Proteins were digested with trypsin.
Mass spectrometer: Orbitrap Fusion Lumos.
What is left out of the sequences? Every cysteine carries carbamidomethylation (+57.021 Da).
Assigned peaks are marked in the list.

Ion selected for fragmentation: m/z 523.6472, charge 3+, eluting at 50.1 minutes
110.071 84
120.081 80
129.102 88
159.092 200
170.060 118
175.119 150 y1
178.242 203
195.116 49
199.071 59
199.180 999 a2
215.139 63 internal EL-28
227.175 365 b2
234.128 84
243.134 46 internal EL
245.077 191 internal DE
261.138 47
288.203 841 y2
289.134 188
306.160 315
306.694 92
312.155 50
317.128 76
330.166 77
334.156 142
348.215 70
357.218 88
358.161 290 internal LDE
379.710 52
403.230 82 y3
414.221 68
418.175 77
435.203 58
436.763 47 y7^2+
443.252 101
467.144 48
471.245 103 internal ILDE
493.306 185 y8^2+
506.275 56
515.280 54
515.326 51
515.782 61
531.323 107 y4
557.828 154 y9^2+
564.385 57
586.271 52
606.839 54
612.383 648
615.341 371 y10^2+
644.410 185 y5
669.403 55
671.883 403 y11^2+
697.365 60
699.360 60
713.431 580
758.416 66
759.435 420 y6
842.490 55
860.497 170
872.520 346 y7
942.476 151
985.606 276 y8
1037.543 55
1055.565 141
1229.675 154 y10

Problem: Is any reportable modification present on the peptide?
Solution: Modifications to report: none.

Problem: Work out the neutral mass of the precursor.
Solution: The value is 1567.920 Da, the product of (m/z − 1.00728) and 3.

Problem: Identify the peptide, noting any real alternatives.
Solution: LILDELLDIKDLR (prob. 99%)
Probably mixed in: WFTPGLGLR/2 at m/z 523.79, with 334.156 is b2, 435.203 is b3, 612.383 is y6, 713.431 is y7, 860.497 is y8